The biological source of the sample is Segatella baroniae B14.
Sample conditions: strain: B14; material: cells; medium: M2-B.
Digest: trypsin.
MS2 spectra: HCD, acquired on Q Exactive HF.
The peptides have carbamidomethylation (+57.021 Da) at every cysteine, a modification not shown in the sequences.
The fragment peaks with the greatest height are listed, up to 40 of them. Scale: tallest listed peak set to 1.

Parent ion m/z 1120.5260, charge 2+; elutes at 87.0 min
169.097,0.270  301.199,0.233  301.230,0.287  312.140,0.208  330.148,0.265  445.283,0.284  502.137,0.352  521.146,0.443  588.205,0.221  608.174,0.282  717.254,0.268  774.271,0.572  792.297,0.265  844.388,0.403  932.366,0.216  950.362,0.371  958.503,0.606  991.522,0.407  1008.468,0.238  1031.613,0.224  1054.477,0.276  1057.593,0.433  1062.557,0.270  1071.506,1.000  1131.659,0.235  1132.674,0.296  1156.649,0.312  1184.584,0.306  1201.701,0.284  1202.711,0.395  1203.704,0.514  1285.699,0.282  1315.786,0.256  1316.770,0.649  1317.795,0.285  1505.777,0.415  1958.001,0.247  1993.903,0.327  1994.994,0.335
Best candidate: (pyro)-QM(ox)FEAEGYEVVAINDLTSPK
Estimated probability: 0.90
Formula: C99H150N22O35S
Theoretical neutral mass: 2239.0355 Da
Precursor error: +0.9 ppm
Bonds covered: 6 of 19
Protein: Glyceraldehyde-3-phosphate dehydrogenase (gap, D8DZJ1)
Residues: 19-38
Protein's organism: Segatella baroniae
Annotated peaks: b5-H2O at 588.21, b6-H2O at 717.25, b7-H2O at 774.27, b7 at 792.30, y9 at 958.50, y10 at 1057.59, y11 at 1156.65, y12 at 1285.70, y14 at 1505.78